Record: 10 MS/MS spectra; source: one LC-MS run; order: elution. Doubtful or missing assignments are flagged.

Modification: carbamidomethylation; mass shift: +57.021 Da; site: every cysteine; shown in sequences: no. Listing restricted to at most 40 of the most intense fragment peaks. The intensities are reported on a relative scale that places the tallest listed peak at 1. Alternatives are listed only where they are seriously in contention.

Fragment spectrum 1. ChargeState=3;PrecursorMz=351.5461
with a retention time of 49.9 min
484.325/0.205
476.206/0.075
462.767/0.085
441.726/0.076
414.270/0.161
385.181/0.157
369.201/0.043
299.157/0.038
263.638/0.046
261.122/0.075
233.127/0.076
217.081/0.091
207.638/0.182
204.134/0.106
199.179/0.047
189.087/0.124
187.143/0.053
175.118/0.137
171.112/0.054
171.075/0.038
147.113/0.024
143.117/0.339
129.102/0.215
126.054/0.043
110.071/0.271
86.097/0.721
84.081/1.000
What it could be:
#1 KPYLHPLGK 99%
Molecular formula: C51H81N13O11
Matched intensity: 62%
Neutral mass: 1051.616 Da
Fragment annotation: 147.113 y1; 204.134 y2; 414.270 y4; 207.638 y4++; 462.767 y8++; 129.102 y1-H2O; 84.081 imm(K-NH3); 86.097 imm(L/I); 110.071 imm(H)

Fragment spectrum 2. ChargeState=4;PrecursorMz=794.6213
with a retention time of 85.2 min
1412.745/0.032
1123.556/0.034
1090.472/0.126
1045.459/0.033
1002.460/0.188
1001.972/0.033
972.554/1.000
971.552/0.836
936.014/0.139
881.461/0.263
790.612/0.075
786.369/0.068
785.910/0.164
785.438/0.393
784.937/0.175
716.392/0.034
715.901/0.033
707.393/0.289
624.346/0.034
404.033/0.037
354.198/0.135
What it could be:
#1 GHNGGGGVDFFKPHETTNAEGNASSPHNLAR 60%
Neutral mass: 3174.456 Da
Fragment annotation: 707.393 y6; 354.198 y6++; 881.461 y8; 1123.556 y11; 1001.972 y19++; 1045.459 b11

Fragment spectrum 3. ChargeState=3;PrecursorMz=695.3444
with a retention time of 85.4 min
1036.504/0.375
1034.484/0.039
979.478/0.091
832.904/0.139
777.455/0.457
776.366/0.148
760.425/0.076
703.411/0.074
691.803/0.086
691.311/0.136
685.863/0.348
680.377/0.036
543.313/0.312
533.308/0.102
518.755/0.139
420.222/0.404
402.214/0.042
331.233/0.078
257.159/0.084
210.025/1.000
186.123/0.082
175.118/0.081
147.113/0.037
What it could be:
#1 AGKYIGICGQGPSDHPDLAK 99%
Molecular formula: C90H142N26O29S
Matched intensity: 52%
Neutral mass: 2083.011 Da
Fragment annotation: 147.113 y1; 331.233 y3; 543.313 y5; 680.377 y6; 979.478 y9; 1036.504 y10; 518.755 y10++; 691.311 y13++; 776.366 y15++; 832.904 y16++; 257.159 b3; 420.222 b4; 533.308 b5; 703.411 b7; 402.214 b4-H2O; 186.123 GK internal

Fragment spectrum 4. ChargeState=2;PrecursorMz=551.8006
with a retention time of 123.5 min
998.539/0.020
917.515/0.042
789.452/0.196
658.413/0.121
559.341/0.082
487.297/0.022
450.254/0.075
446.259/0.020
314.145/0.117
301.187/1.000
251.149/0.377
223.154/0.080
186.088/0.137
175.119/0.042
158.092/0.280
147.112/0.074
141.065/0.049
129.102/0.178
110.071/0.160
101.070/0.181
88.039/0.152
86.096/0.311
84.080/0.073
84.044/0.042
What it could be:
#1 NAQMVLDIAK 98%
Molecular formula: C47H83N13O15S
Matched intensity: 54%
Neutral mass: 1101.587 Da
Fragment annotation: 147.112 y1; 446.259 y4; 559.341 y5; 658.413 y6; 789.452 y7; 917.515 y8; 186.088 b2; 314.145 b3; 129.102 y1-H2O; 450.254 y8-H2O++; 158.092 a2; 84.044 imm(Q-NH3); 84.080 imm(K-NH3); 86.096 imm(L/I); 88.039 imm(D); 101.070 imm(Q)

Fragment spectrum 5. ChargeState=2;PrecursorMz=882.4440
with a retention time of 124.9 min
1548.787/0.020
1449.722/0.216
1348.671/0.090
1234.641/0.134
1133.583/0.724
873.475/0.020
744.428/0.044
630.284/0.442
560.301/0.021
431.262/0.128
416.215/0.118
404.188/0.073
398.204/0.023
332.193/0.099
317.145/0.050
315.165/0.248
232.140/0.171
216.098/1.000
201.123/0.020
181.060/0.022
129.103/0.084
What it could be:
#1 SQVTNTPYEALEVGQK 99%
Molecular formula: C76H122N20O28
Matched intensity: 81%
Neutral mass: 1762.873 Da
Fragment annotation: 332.193 y3; 431.262 y4; 560.301 y5; 744.428 y7; 873.475 y8; 1133.583 y10; 1234.641 y11; 1348.671 y12; 1449.722 y13; 1548.787 y14; 216.098 b2; 315.165 b3; 416.215 b4; 129.103 y1-H2O; 398.204 b4-H2O; 201.123 VT internal; 317.145 TNT internal

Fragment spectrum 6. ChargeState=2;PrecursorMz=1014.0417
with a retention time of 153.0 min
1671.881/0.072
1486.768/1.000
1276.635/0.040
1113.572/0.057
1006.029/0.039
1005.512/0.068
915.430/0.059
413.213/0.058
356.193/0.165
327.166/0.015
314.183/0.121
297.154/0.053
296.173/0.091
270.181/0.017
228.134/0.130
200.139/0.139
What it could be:
#1 NLQGKPLYVVTYGSFANR 90%
Molecular formula: C93H143N25O26
Matched intensity: 87%
Neutral mass: 2026.069 Da
Fragment annotation: 915.430 y8; 1113.572 y10; 1276.635 y11; 1486.768 y13; 1671.881 y15; 228.134 b2; 356.193 b3; 413.213 b4; 200.139 a2; 314.183 QGK internal

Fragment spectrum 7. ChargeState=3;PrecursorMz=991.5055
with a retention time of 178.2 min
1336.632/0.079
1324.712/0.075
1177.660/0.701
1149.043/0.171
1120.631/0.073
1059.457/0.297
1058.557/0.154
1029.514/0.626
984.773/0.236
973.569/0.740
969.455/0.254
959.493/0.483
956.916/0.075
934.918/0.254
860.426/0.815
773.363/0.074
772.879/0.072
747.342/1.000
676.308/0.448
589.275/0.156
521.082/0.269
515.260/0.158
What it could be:
#1 KTEENAKIDTVMSNSFGFGGTNATLVLK 60%
Neutral mass: 2971.495 Da
Fragment annotation: 973.569 y10; 1120.631 y11; 1177.660 y12; 1324.712 y13; 1029.514 b9; 515.260 b9++; 772.879 b14-NH3++

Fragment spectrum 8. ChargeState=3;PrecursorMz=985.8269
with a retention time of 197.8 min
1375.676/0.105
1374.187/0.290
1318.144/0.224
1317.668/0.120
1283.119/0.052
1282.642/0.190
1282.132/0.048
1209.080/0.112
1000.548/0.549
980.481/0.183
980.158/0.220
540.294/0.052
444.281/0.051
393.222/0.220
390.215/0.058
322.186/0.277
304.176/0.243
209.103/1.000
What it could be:
#1 HALAFTNAVGEIAEAEGHHPGLLTEWGK 60%
Neutral mass: 2954.459 Da
Fragment annotation: 390.215 y3; 1000.548 y9; 1282.132 y24++; 1317.668 y25++; 1374.187 y26++; 209.103 b2; 322.186 b3; 393.222 b4; 540.294 b5; 304.176 b3-H2O; 980.158 precursor-NH3+++

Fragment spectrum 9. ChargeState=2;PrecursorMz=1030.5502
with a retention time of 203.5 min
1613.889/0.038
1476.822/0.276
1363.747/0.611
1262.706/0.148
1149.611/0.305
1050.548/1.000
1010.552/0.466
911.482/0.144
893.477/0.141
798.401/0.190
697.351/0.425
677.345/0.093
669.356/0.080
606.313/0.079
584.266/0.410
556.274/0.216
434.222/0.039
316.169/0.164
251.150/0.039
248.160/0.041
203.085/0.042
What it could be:
#1 AMLMHLTLVPYIATAGETK 99%
Molecular formula: C93H154N22O26S2
Matched intensity: 100%
Neutral mass: 2059.086 Da
Fragment annotation: 248.160 y2; 434.222 y4; 606.313 y6; 677.345 y7; 1050.548 y10; 1149.611 y11; 1262.706 y12; 1363.747 y13; 1476.822 y14; 1613.889 y15; 203.085 b2; 316.169 b3; 584.266 b5; 697.351 b6; 798.401 b7; 911.482 b8; 1010.552 b9; 893.477 b8-H2O; 556.274 a5; 669.356 a6; 251.150 HL internal

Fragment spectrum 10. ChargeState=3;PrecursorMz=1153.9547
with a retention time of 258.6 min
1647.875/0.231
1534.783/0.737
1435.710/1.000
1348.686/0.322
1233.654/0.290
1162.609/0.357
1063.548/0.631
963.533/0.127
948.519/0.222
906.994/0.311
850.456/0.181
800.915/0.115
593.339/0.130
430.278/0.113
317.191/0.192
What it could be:
#1 TKDLLNKLNGMGLSDVLIVSDAVDQNLYLAAR 90%
Molecular formula: C151H255N41O49S
Matched intensity: 100%
Neutral mass: 3458.842 Da
Fragment annotation: 317.191 y3; 430.278 y4; 593.339 y5; 948.519 y8; 1063.548 y9; 1162.609 y10; 1233.654 y11; 1348.686 y12; 1435.710 y13; 1534.783 y14; 1647.875 y15; 800.915 b15++; 850.456 b16++; 906.994 b17++; 963.533 b18++

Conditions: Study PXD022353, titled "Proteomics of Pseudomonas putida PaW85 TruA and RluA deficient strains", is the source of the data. The sample comes from Pseudomonas putida KT2440. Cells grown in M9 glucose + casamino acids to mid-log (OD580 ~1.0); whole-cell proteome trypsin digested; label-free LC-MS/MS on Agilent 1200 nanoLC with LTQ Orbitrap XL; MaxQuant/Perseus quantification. Sample details: strain: PaW85 (KT2440 isogenic); material: whole cells; genotype: rluA deletion; medium: M9 glucose + casamino acids; time: mid-log phase. Proteolytic enzyme: trypsin. Run on LTQ Orbitrap XL.